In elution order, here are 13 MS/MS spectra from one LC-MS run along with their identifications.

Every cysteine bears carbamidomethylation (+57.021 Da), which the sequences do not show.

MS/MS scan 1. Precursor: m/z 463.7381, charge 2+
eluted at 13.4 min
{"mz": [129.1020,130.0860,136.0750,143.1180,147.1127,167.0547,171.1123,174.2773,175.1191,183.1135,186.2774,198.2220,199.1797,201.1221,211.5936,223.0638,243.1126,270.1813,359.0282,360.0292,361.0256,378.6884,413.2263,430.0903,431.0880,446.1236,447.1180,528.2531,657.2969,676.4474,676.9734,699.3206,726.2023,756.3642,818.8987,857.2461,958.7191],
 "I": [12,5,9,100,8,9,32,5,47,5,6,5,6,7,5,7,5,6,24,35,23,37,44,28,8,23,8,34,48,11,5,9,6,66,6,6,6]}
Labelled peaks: 175.12 y1, 413.23 y3, 528.25 y4, 657.30 y5, 756.36 y6, 378.69 y6++, 171.11 b2, 270.18 b3, 143.12 a2
Peptide: GIVEDTHR
Estimated probability: 99%
Bonds covered: 5 of 7

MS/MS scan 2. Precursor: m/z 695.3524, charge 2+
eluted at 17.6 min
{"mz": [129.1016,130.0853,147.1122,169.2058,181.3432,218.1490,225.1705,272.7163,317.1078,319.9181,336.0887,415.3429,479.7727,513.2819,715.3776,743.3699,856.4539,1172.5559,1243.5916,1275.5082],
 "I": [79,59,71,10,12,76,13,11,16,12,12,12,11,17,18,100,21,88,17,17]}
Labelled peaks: 147.11 y1, 218.15 y2, 513.28 b4, 743.37 b6, 856.45 b7, 1172.56 b10, 1243.59 b11, 129.10 y1-H2O, 130.09 y1-NH3, 715.38 a6, 317.11 internal SND
Peptide: RLNETEISNDAK
Estimated probability: 90%
Bonds covered: 5 of 11

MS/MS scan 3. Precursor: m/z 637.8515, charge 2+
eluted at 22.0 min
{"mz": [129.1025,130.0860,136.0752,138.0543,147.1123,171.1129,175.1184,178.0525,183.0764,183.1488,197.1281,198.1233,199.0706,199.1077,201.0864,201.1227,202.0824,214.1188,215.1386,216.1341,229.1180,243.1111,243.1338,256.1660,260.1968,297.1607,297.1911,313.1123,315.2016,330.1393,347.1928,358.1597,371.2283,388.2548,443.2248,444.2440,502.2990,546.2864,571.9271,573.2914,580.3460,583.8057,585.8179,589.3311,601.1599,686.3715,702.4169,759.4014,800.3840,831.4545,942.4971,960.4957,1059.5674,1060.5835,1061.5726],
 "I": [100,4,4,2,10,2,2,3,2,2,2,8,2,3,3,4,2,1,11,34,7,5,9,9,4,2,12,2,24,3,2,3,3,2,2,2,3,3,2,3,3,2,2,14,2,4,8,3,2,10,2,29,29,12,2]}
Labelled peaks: 147.11 y1, 260.20 y2, 388.25 y3, 502.30 y4, 589.33 y5, 702.42 y6, 831.45 y7, 960.50 y8, 1059.57 y9, 216.13 b2, 315.20 b3, 444.24 b4, 573.29 b5, 686.37 b6, 129.10 y1-H2O, 130.09 y1-NH3, 371.23 y3-NH3, 942.50 y8-H2O, 585.82 y10-NH3++, 198.12 b2-H2O, 199.11 b2-NH3, 297.19 b3-H2O, 201.12 internal IS, 202.08 internal SN, 215.14 internal EI-CO, 229.12 internal VE, 243.13 internal EI, 330.14 internal SNQ, 358.16 internal VEE, 443.22 internal ISNQ
Peptide: SKVEEISNQLK
Estimated probability: 99%
Bonds covered: 9 of 10

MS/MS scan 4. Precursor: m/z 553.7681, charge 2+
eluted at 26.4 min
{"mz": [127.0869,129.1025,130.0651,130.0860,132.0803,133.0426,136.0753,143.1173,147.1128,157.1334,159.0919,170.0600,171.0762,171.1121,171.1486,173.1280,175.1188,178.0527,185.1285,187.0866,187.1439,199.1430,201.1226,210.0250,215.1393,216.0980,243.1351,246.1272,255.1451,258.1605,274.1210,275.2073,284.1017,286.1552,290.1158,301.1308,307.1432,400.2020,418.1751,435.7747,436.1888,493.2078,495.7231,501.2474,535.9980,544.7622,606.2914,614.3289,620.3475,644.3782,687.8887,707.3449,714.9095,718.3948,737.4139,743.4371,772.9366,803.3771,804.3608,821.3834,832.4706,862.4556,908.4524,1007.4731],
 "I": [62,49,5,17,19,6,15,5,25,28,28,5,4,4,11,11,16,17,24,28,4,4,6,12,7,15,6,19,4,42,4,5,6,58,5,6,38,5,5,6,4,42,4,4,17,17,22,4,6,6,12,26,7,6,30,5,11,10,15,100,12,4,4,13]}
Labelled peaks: 147.11 y1, 307.14 y2, 436.19 y3, 493.21 y4, 606.29 y5, 707.34 y6, 821.38 y7, 1007.47 y8, 286.16 b2, 400.20 b3, 501.25 b4, 614.33 b5, 129.10 y1-H2O, 130.09 y1-NH3, 290.12 y2-NH3, 418.18 y3-H2O, 803.38 y7-H2O, 804.36 y7-NH3, 495.72 y8-NH3++, 258.16 a2, 544.76 parent-H2O++, 143.12 internal LG-CO, 171.11 internal LG, 187.14 internal TL-CO, 215.14 internal TL, 216.10 internal NT, 301.13 internal WN, 133.04 Imm-C(cam), 159.09 Imm-W
Peptide: VWNTLGECK
Estimated probability: 99%
Bonds covered: 8 of 8

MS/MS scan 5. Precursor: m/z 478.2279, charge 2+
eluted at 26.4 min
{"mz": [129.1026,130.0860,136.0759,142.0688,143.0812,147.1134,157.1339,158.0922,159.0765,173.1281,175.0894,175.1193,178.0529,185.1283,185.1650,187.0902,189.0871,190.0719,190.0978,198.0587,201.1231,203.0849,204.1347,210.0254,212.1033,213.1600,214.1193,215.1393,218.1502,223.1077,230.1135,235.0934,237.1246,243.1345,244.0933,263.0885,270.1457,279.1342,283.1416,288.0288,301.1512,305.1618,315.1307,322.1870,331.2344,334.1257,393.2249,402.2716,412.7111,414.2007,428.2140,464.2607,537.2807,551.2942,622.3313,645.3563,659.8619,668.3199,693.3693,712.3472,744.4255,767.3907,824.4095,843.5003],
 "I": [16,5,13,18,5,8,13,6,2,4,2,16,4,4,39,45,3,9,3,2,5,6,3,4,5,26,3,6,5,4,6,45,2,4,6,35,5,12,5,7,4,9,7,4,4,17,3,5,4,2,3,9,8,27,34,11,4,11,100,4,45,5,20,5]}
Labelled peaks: 175.12 y1, 322.19 y2, 393.22 y3, 464.26 y4, 551.29 y5, 622.33 y6, 693.37 y7, 824.41 y8, 412.71 y8++, 263.09 b2, 334.13 b3, 158.09 y1-NH3, 305.16 y2-NH3, 235.09 a2, 143.08 internal AA, 159.08 internal AS, 175.09 internal MA-CO, 203.08 internal MA, 212.10 internal AAS-H2O, 230.11 internal AAS, 301.15 internal AASA
Peptide: MMAASAAFR
Estimated probability: 99%
Bonds covered: 8 of 8
Likely co-fragmented peptide: LVVNEALAK (2+, m/z 478.79): 147.11 y1, 213.16 b2, 218.15 y2, 331.23 y3, 402.27 y4, 645.36 y6, 744.43 y7, 843.50 y8

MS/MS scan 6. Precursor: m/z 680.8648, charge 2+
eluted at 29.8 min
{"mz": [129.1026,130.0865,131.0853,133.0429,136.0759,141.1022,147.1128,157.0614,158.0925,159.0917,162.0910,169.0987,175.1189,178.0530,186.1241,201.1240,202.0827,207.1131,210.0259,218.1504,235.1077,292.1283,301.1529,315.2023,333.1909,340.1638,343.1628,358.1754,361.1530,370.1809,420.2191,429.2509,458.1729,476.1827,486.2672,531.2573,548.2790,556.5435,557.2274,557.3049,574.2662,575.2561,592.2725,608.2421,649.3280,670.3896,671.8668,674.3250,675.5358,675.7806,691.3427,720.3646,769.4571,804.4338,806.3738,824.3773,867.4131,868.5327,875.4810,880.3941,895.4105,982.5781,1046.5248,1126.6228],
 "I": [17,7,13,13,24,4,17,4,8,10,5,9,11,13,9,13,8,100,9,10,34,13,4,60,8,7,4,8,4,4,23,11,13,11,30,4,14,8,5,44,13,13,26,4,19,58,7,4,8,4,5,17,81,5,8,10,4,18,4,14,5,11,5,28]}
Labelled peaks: 147.11 y1, 218.15 y2, 315.20 y3, 429.25 y4, 486.27 y5, 557.30 y6, 670.39 y7, 769.46 y8, 868.53 y9, 982.58 y10, 1126.62 y12, 235.11 b2, 292.13 b3, 592.27 b6, 691.34 b7, 804.43 b8, 1046.52 b11, 129.10 y1-H2O, 130.09 y1-NH3, 201.12 y2-NH3, 361.15 b4-H2O, 476.18 b5-NH3, 574.27 b6-H2O, 207.11 a2, 671.87 parent-H2O++, 141.10 internal PA-CO, 169.10 internal PA, 202.08 internal SN, 301.15 internal SNV, 340.16 internal AGNP, 358.18 internal GSNV
Peptide: SFGSNVVIAGNPAK
Estimated probability: 99%
Bonds covered: 12 of 13

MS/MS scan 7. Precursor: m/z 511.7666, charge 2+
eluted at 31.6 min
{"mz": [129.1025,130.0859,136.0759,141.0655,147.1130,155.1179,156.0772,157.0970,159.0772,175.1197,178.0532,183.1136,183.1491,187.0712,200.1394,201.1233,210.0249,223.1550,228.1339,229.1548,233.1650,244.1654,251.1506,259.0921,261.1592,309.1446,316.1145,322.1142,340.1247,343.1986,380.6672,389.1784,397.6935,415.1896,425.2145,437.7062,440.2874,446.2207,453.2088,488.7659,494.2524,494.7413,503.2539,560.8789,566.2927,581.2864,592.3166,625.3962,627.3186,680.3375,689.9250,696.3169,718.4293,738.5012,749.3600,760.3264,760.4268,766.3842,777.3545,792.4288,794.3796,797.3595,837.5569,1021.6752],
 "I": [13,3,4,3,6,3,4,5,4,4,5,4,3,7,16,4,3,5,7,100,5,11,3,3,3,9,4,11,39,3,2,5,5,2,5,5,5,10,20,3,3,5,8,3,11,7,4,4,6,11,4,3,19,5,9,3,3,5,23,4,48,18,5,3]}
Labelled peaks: 229.15 y2, 343.20 y3, 340.12 b3, 453.21 b4, 566.29 b5, 680.34 b6, 794.38 b7, 397.69 b7++, 446.22 b8++, 322.11 b3-H2O, 777.35 b7-NH3, 389.18 b7-NH3++, 437.71 b8-NH3++, 425.21 a4, 766.38 a7, 503.25 parent-NH3++, 200.14 internal LN-CO, 223.16 internal HI-CO, 228.13 internal LN, 251.15 internal HI
Peptide: SDHILNNPL
Estimated probability: 99%
Bonds covered: 6 of 8

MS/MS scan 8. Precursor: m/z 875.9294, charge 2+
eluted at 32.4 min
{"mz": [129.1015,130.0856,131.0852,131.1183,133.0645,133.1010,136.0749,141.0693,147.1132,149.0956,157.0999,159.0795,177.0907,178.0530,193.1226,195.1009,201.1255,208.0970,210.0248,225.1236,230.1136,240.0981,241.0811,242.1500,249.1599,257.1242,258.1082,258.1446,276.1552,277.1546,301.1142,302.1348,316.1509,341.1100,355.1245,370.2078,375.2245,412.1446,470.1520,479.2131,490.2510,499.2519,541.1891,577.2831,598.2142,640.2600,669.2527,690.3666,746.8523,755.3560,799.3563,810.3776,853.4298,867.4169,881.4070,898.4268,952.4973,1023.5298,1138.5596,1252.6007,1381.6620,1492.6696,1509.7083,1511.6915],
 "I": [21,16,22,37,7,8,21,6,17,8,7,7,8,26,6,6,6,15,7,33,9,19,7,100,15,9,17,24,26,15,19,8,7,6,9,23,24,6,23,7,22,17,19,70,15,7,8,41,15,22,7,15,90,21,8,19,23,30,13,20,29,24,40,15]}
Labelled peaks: 147.11 y1, 276.16 y2, 375.22 y3, 490.25 y4, 577.28 y5, 690.37 y6, 853.43 y7, 952.50 y8, 1023.53 y9, 1138.56 y10, 1252.60 y11, 1509.71 y13, 755.36 y13++, 242.15 b2, 370.21 b3, 499.25 b4, 799.36 b7, 898.43 b8, 129.10 y1-H2O, 130.09 y1-NH3, 258.14 y2-H2O, 1492.67 y13-NH3, 810.38 y14-H2O++, 225.12 b2-NH3, 881.41 b8-NH3, 867.42 parent-NH3++, 230.11 internal QE-CO, 240.10 internal QE-H2O, 249.16 internal YL-CO, 257.12 internal QQ, 258.11 internal QE, 277.15 internal YL, 301.11 internal NDA, 302.13 internal SDV, 316.15 internal LSD, 479.21 internal YLSD, 136.07 Imm-Y
Peptide: IQQENDAVYLSDVEK
Estimated probability: 99%
Bonds covered: 13 of 14

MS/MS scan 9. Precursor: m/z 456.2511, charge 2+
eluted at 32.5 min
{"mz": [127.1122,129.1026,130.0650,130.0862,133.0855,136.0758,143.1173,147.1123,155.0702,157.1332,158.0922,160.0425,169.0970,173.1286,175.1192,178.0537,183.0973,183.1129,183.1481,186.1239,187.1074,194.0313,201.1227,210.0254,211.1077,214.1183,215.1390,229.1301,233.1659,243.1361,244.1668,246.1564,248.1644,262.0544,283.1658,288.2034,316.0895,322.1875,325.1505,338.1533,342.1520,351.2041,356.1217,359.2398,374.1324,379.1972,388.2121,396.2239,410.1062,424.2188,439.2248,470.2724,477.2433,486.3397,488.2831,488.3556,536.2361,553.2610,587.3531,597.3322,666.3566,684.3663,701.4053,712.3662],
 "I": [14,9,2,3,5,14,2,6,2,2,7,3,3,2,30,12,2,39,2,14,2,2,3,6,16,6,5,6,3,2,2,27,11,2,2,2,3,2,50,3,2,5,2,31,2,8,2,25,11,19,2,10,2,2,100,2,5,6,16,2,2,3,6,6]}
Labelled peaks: 175.12 y1, 246.16 y2, 359.24 y3, 488.28 y4, 587.35 y5, 351.20 y6++, 211.11 b2, 325.15 b3, 424.22 b4, 553.26 b5, 158.09 y1-NH3, 229.13 y2-NH3, 470.27 y4-H2O, 684.37 y6-NH3, 536.24 b5-NH3, 183.11 a2, 396.22 a4, 186.12 internal VN-CO, 214.12 internal VN, 215.14 internal EI-CO, 243.14 internal EI
Peptide: [Gln->pyro-Glu]-QVNVEIAR
Estimated probability: 99%
Bonds covered: 6 of 7

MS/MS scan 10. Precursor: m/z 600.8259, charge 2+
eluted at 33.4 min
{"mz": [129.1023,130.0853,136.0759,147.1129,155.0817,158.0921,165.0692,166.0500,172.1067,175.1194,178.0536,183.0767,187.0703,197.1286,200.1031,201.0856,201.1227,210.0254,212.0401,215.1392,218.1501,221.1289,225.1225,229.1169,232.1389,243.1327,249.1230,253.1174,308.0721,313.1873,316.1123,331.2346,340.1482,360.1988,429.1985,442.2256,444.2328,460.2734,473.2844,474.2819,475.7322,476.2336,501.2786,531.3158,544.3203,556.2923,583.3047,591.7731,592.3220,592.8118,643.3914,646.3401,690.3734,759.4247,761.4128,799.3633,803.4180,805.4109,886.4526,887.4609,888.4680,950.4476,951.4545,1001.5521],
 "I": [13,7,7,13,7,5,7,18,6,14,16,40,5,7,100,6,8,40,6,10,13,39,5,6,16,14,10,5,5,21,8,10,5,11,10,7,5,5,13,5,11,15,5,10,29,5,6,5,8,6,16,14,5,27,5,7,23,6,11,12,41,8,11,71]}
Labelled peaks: 147.11 y1, 218.15 y2, 331.23 y3, 460.27 y4, 531.32 y5, 646.34 y6, 759.42 y7, 888.47 y8, 1001.55 y9, 501.28 y9++, 200.10 b2, 313.19 b3, 442.23 b4, 129.10 y1-H2O, 130.09 y1-NH3, 201.12 y2-NH3, 183.08 b2-NH3, 172.11 a2, 187.07 internal DA, 201.09 internal AE, 215.14 internal LE-CO, 225.12 internal LE-H2O, 229.12 internal LD, 243.13 internal LE, 316.11 internal DAE, 429.20 internal ELDA
Peptide: AQLELDAELAK
Estimated probability: 99%
Bonds covered: 9 of 10
Likely co-fragmented peptide: TFM[Oxidation]CVALQGR (2+, m/z 599.79): 175.12 y1, 232.14 y2, 249.12 b2, 360.20 y3, 473.28 y4, 544.32 y5, 643.39 y6, 803.42 y7

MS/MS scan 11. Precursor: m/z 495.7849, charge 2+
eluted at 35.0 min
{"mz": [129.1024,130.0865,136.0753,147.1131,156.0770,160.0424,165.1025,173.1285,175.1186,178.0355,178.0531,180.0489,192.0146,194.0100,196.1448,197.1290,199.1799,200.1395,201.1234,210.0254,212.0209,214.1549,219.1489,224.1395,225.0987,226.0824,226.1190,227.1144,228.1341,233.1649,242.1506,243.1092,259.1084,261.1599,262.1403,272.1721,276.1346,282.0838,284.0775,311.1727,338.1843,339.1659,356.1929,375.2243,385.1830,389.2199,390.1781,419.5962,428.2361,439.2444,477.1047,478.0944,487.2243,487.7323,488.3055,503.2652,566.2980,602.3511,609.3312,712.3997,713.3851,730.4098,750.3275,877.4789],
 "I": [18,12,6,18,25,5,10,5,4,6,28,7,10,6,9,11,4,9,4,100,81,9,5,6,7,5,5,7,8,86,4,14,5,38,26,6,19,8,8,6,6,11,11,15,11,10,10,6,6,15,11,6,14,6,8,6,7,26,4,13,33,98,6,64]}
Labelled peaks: 147.11 y1, 262.14 y2, 375.22 y3, 488.31 y4, 602.35 y5, 730.41 y6, 877.48 y7, 439.24 y7++, 261.16 b2, 389.22 b3, 503.27 b4, 129.10 y1-H2O, 130.09 y1-NH3, 713.39 y6-NH3, 712.40 b6-NH3, 233.16 a2, 200.14 internal NL-CO, 228.13 internal NL, 243.11 internal QN, 276.13 internal FQ, 356.19 internal QNL, 390.18 internal FQN
Peptide: IFQNLLDK
Estimated probability: 99%
Bonds covered: 7 of 7

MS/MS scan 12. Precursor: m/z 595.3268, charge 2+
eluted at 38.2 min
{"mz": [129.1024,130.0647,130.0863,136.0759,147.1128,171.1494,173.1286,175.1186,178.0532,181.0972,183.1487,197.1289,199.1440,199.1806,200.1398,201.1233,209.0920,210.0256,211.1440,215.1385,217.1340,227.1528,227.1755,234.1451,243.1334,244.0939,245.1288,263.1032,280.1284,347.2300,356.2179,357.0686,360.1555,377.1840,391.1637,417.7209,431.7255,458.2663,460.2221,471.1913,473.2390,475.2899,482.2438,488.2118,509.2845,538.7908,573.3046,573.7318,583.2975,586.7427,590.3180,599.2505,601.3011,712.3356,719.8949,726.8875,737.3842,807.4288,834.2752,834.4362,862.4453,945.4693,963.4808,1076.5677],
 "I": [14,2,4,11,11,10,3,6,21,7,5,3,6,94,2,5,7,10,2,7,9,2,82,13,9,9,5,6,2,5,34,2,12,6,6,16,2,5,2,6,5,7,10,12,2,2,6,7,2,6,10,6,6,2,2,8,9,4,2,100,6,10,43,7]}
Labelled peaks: 147.11 y1, 234.15 y2, 347.23 y3, 475.29 y4, 590.32 y5, 737.38 y6, 834.44 y7, 417.72 y7++, 963.48 y8, 482.24 y8++, 1076.57 y9, 538.79 y9++, 227.18 b2, 356.22 b3, 129.10 y1-H2O, 130.09 y1-NH3, 458.27 y4-NH3, 945.47 y8-H2O, 473.24 y8-H2O++, 199.18 a2, 173.13 internal LS-CO, 201.12 internal LS, 215.14 internal LE-CO, 217.13 internal PF-CO, 243.13 internal LE, 244.09 internal DQ, 245.13 internal PF, 263.10 internal FD, 360.16 internal PFD, 391.16 internal FDQ, 488.21 internal PFDQ, 601.30 internal PFDQL
Peptide: ILEPFDQLSK
Estimated probability: 99%
Bonds covered: 9 of 9

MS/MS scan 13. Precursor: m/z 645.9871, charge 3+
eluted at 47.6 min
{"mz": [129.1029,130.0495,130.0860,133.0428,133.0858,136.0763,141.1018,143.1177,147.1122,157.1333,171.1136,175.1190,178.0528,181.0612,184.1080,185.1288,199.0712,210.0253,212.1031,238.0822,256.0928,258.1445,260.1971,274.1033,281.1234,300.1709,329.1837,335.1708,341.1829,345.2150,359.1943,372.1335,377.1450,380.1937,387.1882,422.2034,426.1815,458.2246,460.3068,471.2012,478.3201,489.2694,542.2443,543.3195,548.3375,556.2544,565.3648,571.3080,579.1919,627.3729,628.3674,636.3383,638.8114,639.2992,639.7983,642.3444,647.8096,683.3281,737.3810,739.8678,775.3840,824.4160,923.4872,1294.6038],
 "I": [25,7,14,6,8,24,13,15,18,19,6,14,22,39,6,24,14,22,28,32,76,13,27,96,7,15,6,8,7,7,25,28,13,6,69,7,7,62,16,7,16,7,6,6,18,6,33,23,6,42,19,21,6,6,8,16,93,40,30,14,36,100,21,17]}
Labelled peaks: 147.11 y1, 260.20 y2, 489.27 y4, 636.34 y5, 737.38 y6, 824.42 y7, 923.49 y8, 1294.60 y11, 647.81 y11++, 683.33 y12++, 739.87 y13++, 775.38 y14++, 130.05 b1, 274.10 b3, 387.19 b4, 458.22 b5, 571.31 b6, 642.34 b7, 129.10 y1-H2O, 130.09 y1-NH3, 638.81 y11-H2O++, 639.30 y11-NH3++, 199.07 b2-H2O, 256.09 b3-H2O, 359.19 a4, 143.12 internal GI-CO, 157.13 internal IA-CO, 171.11 internal GI, 184.11 internal PN-CO, 185.13 internal IA, 212.10 internal PN, 258.14 internal SGI, 329.18 internal SGIA, 372.13 internal PNC, 377.15 internal FND, 471.20 internal PNCV, 133.04 Imm-C(cam), 639.80 y11-NH3++ 13C
Peptide: [Acetyl]-SSGIALAPNCVSTFNDLK
Estimated probability: 99%
Bonds covered: 13 of 17

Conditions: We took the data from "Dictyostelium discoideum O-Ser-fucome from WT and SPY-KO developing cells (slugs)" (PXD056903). The biological material was derived from Dictyostelium discoideum. O-fucosylated proteins of Dictyostelium discoideum slugs were captured by immunoprecipitation with anti-O-Ser-fucose antibodies. Wild-type AX3 was compared with a spy knockout lacking the O-fucosyltransferase, using three biological replicates with three technical replicates each. Experimental condition: strain: AX3; genotype: wild type; treatment: immunoprecipitation with anti-O-Ser-fucose antibody; extract: anti-FOS immunoprecipitate. Enzyme used for proteolysis: trypsin. Mass spectrometer: Q Exactive Plus. Fragmentation method: HCD.